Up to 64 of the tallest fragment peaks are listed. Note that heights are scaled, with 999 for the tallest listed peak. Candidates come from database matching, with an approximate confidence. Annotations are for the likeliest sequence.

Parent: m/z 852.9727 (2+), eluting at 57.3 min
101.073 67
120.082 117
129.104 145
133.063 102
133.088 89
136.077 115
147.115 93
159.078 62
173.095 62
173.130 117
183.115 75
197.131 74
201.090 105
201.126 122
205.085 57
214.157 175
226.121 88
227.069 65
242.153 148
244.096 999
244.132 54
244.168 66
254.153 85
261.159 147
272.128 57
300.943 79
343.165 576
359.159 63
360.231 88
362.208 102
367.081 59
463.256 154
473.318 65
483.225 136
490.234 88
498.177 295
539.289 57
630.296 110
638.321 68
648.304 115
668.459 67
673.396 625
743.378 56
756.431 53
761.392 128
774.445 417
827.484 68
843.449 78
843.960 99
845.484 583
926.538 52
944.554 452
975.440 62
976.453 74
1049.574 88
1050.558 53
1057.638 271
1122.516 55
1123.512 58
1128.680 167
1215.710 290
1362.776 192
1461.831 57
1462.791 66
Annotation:
147.115  y1 +K
362.208  y3 +NT
463.256  y4 +T
673.396  y6 +PL
774.445  y7 +T
845.484  y8 +A
944.554  y9 +V
1057.638  y10 +L
1128.680  y11 +A
1215.710  y12 +S
1362.776  y13 +F
244.096  b2 +DQ
343.165  b3 +V
490.234  b4 +F
648.304  b6 +SA
761.392  b7 +L
129.104  y1-H2O
756.431  y7-H2O
926.538  y9-H2O
227.069  b2-NH3
630.296  b6-H2O
743.378  b7-H2O
843.960  parent-H2O++
159.078  SA internal
173.095  AT internal
101.073  imm. Q
120.082  imm. F
Putative peptide: DQVFSALVATPLTNTK [probable]
Mods: none
Theoretical neutral mass: 1703.9094 Da
Error: +12.6 ppm
Cleavages seen: 12 of 15
Species: Leuconostoc gelidum
Measured neutral mass: 1703.931 Da
Residues the ladder does not order: D1-Q2, P11-L12, N14-T15

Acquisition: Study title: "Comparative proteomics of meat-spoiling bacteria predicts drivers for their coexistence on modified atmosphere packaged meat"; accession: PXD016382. Recorded for this sample: material: bacterial cells; medium: meat simulation medium; time: exponential growth phase. Cleaved with trypsin. Spectra from Q Exactive HF-X, fragmentation method HCD.